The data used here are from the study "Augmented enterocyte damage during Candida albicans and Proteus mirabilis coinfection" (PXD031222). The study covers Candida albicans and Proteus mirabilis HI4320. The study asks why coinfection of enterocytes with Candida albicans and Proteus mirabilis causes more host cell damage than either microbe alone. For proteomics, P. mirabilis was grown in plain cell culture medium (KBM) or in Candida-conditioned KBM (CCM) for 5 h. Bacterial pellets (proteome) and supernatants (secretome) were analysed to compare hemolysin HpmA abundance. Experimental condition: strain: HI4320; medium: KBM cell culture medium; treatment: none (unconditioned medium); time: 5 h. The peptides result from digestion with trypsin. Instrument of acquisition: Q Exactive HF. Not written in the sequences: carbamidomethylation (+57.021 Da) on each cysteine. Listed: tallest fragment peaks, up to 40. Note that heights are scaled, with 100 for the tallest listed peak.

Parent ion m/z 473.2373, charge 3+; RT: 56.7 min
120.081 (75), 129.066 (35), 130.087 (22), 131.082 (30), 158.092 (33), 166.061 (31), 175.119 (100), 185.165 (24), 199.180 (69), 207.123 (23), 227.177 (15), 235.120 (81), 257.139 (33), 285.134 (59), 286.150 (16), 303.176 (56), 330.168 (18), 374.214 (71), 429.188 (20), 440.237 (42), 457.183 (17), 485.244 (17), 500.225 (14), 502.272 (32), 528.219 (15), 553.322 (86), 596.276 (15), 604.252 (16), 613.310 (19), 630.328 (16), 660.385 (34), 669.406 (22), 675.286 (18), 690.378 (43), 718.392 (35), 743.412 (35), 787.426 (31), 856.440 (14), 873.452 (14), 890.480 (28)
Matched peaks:
  120.081 imm(F)
  129.066 b2
  158.092 y1-NH3
  175.119 y1
  257.139 FH-CO internal
  285.134 FH internal
  286.150 y3-NH3
  303.176 y3
  374.214 y4
  457.183 GDFH internal
  485.244 y5-NH3
  500.225 a5
  502.272 y5
  528.219 b5
  613.310 y6-NH3
  630.328 y6
  675.286 b6
  743.412 y7
  873.452 y8-NH3
  890.480 y8
Plausible peptides:
1. AGDFHFLQQAGAR - 0.99
Formula: C63H92N20O18
Monoisotopic mass: 1416.6898 Da
Precursor mass error: +0.2 ppm
Intensity explained: 51%
Cleavages seen: 8 of 12
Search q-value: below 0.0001
Protein match: Riboflavin biosynthesis protein (ribF, B4F2T4)